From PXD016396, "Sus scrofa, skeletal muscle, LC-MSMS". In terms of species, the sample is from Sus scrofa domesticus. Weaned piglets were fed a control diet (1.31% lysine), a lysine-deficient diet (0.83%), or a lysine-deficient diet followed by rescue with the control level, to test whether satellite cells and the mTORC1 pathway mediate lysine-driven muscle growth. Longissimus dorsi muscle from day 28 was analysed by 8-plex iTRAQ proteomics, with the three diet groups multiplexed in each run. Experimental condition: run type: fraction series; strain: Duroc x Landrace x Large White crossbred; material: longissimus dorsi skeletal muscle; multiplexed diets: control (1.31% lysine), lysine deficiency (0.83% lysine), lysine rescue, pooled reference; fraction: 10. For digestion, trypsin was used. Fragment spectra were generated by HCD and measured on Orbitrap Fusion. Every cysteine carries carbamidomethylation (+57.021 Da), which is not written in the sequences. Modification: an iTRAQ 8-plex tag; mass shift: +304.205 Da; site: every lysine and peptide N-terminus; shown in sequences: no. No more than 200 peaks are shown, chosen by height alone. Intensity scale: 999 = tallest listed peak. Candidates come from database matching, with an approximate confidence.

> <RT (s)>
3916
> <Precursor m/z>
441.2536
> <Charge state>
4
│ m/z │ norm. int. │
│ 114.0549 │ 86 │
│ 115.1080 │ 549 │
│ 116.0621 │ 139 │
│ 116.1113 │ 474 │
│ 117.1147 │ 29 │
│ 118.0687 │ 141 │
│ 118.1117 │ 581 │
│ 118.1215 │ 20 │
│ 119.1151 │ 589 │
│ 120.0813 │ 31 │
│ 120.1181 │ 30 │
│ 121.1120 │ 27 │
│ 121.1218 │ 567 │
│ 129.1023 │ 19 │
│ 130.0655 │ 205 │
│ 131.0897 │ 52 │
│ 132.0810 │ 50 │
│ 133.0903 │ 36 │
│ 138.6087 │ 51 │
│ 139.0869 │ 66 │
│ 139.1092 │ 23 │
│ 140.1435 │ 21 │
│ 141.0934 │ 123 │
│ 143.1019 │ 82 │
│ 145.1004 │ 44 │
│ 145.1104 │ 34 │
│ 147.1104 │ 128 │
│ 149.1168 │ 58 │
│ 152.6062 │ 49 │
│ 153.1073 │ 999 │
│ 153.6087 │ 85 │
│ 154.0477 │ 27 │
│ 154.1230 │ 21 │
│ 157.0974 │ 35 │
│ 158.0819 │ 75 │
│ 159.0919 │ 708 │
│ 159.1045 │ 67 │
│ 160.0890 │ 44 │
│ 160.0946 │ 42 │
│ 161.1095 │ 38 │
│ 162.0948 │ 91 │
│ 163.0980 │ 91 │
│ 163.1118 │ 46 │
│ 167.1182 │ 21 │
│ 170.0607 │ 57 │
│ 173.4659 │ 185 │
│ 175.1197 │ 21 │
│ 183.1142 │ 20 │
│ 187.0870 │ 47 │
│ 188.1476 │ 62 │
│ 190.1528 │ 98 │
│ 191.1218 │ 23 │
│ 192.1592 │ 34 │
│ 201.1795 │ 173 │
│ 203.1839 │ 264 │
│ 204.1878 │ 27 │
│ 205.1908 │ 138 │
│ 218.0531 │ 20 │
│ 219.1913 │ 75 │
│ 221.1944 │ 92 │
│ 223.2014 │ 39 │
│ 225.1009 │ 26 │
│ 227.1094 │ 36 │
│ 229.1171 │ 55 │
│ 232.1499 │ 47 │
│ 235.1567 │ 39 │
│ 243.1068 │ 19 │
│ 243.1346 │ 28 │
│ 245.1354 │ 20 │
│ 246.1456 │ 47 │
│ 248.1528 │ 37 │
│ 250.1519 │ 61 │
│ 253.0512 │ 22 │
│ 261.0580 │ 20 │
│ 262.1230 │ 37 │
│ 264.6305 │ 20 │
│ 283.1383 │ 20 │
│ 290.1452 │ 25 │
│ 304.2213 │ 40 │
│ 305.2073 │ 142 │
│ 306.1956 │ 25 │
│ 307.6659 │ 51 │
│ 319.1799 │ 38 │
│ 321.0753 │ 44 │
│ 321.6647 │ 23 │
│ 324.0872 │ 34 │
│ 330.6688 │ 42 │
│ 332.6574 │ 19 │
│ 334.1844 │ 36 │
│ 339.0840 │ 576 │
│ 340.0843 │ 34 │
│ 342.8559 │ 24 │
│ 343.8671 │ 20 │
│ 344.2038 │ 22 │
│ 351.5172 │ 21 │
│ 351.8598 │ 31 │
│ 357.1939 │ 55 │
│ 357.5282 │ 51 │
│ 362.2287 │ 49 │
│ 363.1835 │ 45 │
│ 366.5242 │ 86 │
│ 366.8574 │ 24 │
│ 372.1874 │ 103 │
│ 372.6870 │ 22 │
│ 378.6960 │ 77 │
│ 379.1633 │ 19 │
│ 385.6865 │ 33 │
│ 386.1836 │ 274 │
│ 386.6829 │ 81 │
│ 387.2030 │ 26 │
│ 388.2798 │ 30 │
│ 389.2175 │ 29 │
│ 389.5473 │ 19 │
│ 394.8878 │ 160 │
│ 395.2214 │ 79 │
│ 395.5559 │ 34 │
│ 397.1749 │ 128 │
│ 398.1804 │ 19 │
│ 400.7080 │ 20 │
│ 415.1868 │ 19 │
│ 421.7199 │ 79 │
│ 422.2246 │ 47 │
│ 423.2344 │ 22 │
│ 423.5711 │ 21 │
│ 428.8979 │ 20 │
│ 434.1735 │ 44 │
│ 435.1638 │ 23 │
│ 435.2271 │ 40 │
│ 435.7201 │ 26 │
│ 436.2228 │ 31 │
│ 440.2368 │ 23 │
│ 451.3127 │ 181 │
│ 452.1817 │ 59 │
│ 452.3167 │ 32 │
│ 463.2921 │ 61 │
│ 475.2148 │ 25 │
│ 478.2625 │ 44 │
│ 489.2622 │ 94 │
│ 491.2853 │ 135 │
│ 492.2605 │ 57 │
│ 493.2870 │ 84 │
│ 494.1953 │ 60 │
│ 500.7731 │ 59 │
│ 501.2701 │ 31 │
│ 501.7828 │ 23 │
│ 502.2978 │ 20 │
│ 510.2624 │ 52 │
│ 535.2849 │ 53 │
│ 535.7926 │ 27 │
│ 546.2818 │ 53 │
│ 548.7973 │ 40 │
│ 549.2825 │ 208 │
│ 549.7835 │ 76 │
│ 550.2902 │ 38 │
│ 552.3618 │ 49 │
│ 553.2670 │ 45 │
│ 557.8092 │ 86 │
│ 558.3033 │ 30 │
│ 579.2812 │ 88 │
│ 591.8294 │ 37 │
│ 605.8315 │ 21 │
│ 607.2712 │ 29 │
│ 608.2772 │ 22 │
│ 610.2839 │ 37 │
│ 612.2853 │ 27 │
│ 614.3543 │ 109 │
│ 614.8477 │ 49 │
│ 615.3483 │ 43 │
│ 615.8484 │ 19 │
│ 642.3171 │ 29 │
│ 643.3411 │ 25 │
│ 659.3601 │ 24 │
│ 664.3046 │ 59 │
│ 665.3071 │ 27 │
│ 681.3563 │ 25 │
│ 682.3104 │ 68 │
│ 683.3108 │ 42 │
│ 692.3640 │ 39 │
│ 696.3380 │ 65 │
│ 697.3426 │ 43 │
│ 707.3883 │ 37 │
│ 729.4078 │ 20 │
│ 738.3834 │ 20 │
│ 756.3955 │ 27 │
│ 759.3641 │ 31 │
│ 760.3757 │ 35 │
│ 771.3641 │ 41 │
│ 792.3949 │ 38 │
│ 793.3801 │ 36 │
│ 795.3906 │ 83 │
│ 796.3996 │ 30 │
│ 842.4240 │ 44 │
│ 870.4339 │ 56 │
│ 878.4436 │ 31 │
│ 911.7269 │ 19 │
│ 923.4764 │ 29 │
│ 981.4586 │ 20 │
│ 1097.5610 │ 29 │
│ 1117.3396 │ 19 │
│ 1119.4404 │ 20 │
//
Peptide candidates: {"WLEVINITK, carrying a calcium ion in place of two protons (+37.947 Da) at an undetermined site": 0.40}
Identified fragments: 115.1080: tag reporter, 116.1113: tag reporter, 117.1147: tag reporter, 118.1117: tag reporter, 118.1215: tag reporter, 119.1151: tag reporter, 120.1181: tag reporter, 121.1120: tag reporter, 121.1218: tag reporter, 159.0919: imm(W), 160.0946: imm(W)+i, 451.3127: y1, 452.3167: y1+i, 463.2921: a1, 491.2853: b1, 552.3618: y2, 771.3641: b3, 870.4339: b4, 1097.5610: b6